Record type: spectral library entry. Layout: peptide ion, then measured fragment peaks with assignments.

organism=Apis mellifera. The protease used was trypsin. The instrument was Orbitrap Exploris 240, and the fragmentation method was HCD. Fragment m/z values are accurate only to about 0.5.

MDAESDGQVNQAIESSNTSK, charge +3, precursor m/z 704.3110
147.2   34 "y1"
157.2   29
175.2   36
183.1   23
185.2   24
186.2   34
187.2   27
199.2   25
200.2   20
201.2   67
213.2   23
214.2   25
215.2   19
216.2   26 "y2-H2O"
219.2   27 "a2"
226.1   24
229.2   19 "b2-H2O"
234.2   31 "y2"
240.2   20
243.2   46
244.2   27
247.1   71 "b2"
258.2   20
288.2   51
301.2   23
313.2   19
314.2   27
316.2   18
317.3   37
318.2   57 "b3"
325.2   20
330.2   19
335.3   22 "y3"
342.2   32
357.2   20
359.3   41
360.2   23
370.2   18
372.2   18
385.2   18
387.2   89
388.2   69
429.3   19 "b4-H2O"
441.3   18
442.3   24
447.2   31 "b4"
449.3   19 "y4"
486.3   33
487.3   27
536.3   30 "y5"
588.3   24 "b11²⁺"
623.4   75 "y6"
640.4   20
686.4   30
687.3   19
734.4   20 "y7-H2O"
752.4   100 "y7"
753.5   19 "y7 M+1"
834.4   37 "b8"
865.5   88 "y8"
866.5   39 "y8 M+1"
936.6   53 "y9"
937.6   23 "y9 M+1"
1178.7   21 "y11"
Probability: 99%

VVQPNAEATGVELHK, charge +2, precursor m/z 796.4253
129.2   17 "y1-H2O"
136.1   29
147.2   17 "y1"
157.1   14
159.1   15
169.2   39
171.3   100 "a2"
175.2   16
185.2   24
187.1   15
198.2   17
199.2   61 "b2"
200.2   19
201.2   18
209.2   16
212.1   37
213.2   23
216.1   50
223.2   18
228.2   21
243.2   14
251.1   17
266.2   30 "y2-H2O"
267.2   13
269.1   23
283.2   48
284.2   59 "y2"
285.2   21
300.3   14
301.2   24
311.3   55
315.2   15
323.2   31
324.2   17
327.2   38 "b3"
329.3   51
332.2   42
366.2   13
367.2   15
380.2   14
394.2   20
395.2   14
397.3   27 "y3"
398.3   15
412.3   16
413.2   16
425.3   15
428.3   19
451.3   20
479.2   15
500.4   21
526.3   18 "y4"
682.5   30 "y6"
779.5   14
784.5   24
854.5   28 "y8"
855.5   28
979.6   14
983.6   19 "y9"
984.6   16
1055.5   18
1265.7   43 "y12"
1266.7   74
1267.8   32
Probability: 99%

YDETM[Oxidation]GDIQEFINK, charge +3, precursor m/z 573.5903
136.1   100 "imm(Y)"
137.2   11
147.2   29 "y1"
159.2   13
166.1   13
173.2   15
175.2   11
183.2   12
185.2   20
187.2   38
199.2   25
200.3   14
201.2   17
205.1   11
209.2   10
213.2   18
214.2   10
215.2   28
217.2   13
221.2   13
226.1   23
227.2   18
228.1   16
229.2   15
231.2   17
233.2   27
235.2   15
240.1   14
242.2   17
243.2   15
244.2   26
245.2   18
249.3   54
251.2   15 "a2"
258.1   14
261.2   76 "y2"
262.2   15
263.2   12
267.2   11
277.2   28
279.2   27 "b2"
284.2   11
320.1   17
328.2   20
329.1   13
330.2   12
342.3   10
346.2   13
357.2   14
360.2   14
362.2   11
372.3   11
374.3   19 "y3"
405.3   17
421.2   17
509.2   14 "b4"
521.3   21 "y4"
632.4   11 "y5-H2O"
641.3   12
650.4   22 "y5"
761.4   19 "y6-NH3"
778.5   16 "y6"
821.5   10
828.3   15 "b7"
Probability: 99%